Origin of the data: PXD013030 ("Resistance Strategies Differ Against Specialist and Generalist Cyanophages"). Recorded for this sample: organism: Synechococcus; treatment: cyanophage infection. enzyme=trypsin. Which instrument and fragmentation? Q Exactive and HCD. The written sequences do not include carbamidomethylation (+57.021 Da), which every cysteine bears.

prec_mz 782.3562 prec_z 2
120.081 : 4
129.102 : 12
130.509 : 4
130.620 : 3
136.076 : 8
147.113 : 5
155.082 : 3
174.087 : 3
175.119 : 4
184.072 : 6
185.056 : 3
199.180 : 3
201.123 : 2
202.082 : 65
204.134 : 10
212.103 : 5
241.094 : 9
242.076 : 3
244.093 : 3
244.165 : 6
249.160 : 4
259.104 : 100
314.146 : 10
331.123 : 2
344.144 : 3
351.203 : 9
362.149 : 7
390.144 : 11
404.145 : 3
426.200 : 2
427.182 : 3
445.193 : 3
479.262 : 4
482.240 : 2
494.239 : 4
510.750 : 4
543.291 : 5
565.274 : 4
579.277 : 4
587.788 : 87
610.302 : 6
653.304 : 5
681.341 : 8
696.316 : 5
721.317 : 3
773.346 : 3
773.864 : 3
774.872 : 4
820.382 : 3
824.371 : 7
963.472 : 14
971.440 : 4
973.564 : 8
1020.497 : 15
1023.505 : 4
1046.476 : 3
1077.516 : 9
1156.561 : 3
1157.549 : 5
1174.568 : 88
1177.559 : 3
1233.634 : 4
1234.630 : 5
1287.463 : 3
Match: NSGMPGGPGQAMQFGK, 99%
PTMs: none
Molecular formula: C65H102N20O21S2
Theoretical neutral mass: 1562.6970 Da
Precursor mass error: +0.6 ppm
Share of listed intensity explained: 79%
Backbone bonds with an ion: 12 of 15
Neutral mass: 1562.698 Da
Explained peaks: 120.081 is imm(F); 129.102 is y1-H2O; 147.113 is y1; 155.082 is internal PG; 174.087 is a2; 184.072 is b2-H2O; 185.056 is b2-NH3; 202.082 is b2; 204.134 is y2; 212.103 is internal PGG; 241.094 is b3-H2O; 242.076 is b3-NH3; 259.104 is b3; 351.203 is y3; 362.149 is a4; 390.144 is b4; 479.262 is y4; 482.240 is y9++; 494.239 is internal PGGPGQ; 510.750 is y10++; 579.277 is y12-NH3++; 587.788 is y12++; 610.302 is y5; 653.304 is y13++; 681.341 is y6; 773.346 is prec-H2O++; 963.472 is y9; 1020.497 is y10; 1077.516 is y11; 1157.549 is y12-NH3; 1174.568 is y12